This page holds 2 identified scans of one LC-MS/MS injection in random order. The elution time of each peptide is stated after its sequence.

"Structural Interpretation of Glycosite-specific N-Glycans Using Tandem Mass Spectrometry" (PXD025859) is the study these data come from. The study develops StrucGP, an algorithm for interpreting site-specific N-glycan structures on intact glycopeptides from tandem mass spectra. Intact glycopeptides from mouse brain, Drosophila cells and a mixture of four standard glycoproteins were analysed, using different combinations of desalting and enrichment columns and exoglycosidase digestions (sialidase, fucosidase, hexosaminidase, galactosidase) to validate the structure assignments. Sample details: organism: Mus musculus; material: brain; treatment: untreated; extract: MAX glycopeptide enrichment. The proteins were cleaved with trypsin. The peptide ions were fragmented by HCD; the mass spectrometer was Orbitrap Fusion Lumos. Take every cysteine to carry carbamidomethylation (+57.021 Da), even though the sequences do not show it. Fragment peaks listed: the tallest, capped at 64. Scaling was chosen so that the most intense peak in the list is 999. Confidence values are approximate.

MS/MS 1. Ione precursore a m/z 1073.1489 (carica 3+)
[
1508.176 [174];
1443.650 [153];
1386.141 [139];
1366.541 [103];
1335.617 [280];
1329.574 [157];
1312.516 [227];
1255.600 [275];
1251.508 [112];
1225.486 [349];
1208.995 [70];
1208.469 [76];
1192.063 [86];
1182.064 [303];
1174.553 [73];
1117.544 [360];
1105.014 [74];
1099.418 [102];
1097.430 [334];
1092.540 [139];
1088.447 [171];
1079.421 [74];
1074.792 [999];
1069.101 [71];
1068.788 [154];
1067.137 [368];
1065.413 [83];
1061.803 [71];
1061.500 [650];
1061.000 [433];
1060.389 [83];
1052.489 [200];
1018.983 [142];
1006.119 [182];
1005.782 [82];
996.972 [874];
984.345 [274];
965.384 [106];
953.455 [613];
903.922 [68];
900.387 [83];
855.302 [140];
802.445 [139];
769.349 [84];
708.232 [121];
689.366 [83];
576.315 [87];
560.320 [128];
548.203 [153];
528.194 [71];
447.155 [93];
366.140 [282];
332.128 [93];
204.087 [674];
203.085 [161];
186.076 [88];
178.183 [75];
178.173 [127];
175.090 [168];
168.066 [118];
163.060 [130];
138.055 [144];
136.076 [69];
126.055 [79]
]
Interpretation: AMEDTCFEIQSPSCTDSQSQILEYIHK
Confidence: firm, 99%
Next best: none close
Assignments:
[
1508.176 [174] y25^2;
1443.650 [153] y24^2;
1386.141 [139] y23^2;
1366.541 [103] ?;
1335.617 [280] y22^2;
1329.574 [157] ?;
1312.516 [227] b11;
1255.600 [275] y21^2;
1251.508 [112] ?;
1225.486 [349] b10;
1208.995 [70] ?;
1208.469 [76] b10-NH3;
1192.063 [86] ?;
1182.064 [303] y20^2;
1174.553 [73] ?;
1117.544 [360] y19^2;
1105.014 [74] ?;
1099.418 [102] ?;
1097.430 [334] b9;
1092.540 [139] ?;
1088.447 [171] ?;
1079.421 [74] b9-H2O;
1074.792 [999] ?;
1069.101 [71] ?;
1068.788 [154] ?;
1067.137 [368] prec-H2O^3;
1065.413 [83] ?;
1061.803 [71] ?;
1061.500 [650] y18^2 iso1;
1061.000 [433] y18^2;
1060.389 [83] ?;
1052.489 [200] y18-NH3^2;
1018.983 [142] ?;
1006.119 [182] y25^3 iso1;
1005.782 [82] y25^3;
996.972 [874] y17^2;
984.345 [274] b8;
965.384 [106] ?;
953.455 [613] y16^2;
903.922 [68] ?;
900.387 [83] ?;
855.302 [140] b7;
802.445 [139] y6;
769.349 [84] ?;
708.232 [121] b6;
689.366 [83] y5;
576.315 [87] ?;
560.320 [128] y4;
548.203 [153] b5;
528.194 [71] ?;
447.155 [93] b4;
366.140 [282] ?;
332.128 [93] b3;
204.087 [674] ?;
203.085 [161] b2;
186.076 [88] ?;
178.183 [75] ?;
178.173 [127] ?;
175.090 [168] a2;
168.066 [118] ?;
163.060 [130] ?;
138.055 [144] ?;
136.076 [69] Imm-Y;
126.055 [79] ?
]
RT (min): 76.4

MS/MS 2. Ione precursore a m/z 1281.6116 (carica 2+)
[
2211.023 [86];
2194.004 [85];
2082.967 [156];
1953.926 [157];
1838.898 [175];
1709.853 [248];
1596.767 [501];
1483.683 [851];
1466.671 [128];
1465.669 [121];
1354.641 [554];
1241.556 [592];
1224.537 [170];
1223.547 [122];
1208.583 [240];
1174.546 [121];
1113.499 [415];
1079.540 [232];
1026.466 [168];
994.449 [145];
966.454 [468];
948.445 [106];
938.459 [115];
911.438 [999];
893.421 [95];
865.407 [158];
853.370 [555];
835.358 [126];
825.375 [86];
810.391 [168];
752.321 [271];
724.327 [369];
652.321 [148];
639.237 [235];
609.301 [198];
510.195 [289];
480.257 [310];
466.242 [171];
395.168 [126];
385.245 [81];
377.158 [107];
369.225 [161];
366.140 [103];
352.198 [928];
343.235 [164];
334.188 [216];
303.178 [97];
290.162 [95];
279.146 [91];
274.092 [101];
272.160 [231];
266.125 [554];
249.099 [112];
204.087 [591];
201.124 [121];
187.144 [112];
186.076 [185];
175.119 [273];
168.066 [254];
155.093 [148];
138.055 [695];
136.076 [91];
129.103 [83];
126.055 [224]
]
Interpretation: TIHQEDELIEIQSDTGTWYQR
Confidence: firm, 99%
Next best: none close
Assignments:
[
2211.023 [86] y18;
2194.004 [85] y18-NH3;
2082.967 [156] y17;
1953.926 [157] y16;
1838.898 [175] y15;
1709.853 [248] y14;
1596.767 [501] y13;
1483.683 [851] y12;
1466.671 [128] y12-H2O iso1;
1465.669 [121] y12-H2O;
1354.641 [554] y11;
1241.556 [592] y10;
1224.537 [170] y10-NH3;
1223.547 [122] y10-H2O;
1208.583 [240] b10;
1174.546 [121] y19^2;
1113.499 [415] y9;
1079.540 [232] b9;
1026.466 [168] y8;
994.449 [145] ?;
966.454 [468] b8;
948.445 [106] b8-H2O;
938.459 [115] a8;
911.438 [999] y7;
893.421 [95] y7-H2O;
865.407 [158] ?;
853.370 [555] b7;
835.358 [126] b7-H2O;
825.375 [86] a7;
810.391 [168] y6;
752.321 [271] ?;
724.327 [369] b6;
652.321 [148] y4;
639.237 [235] ?;
609.301 [198] b5;
510.195 [289] internal HQED;
480.257 [310] b4;
466.242 [171] y3;
395.168 [126] internal HQE;
385.245 [81] ?;
377.158 [107] internal HQE-H2O;
369.225 [161] ?;
366.140 [103] ?;
352.198 [928] b3;
343.235 [164] ?;
334.188 [216] b3-H2O;
303.178 [97] y2;
290.162 [95] ?;
279.146 [91] ?;
274.092 [101] ?;
272.160 [231] ?;
266.125 [554] internal HQ;
249.099 [112] ?;
204.087 [591] ?;
201.124 [121] ?;
187.144 [112] a2;
186.076 [185] ?;
175.119 [273] y1;
168.066 [254] ?;
155.093 [148] ?;
138.055 [695] ?;
136.076 [91] Imm-Y;
129.103 [83] ?;
126.055 [224] ?
]
RT (min): 71.6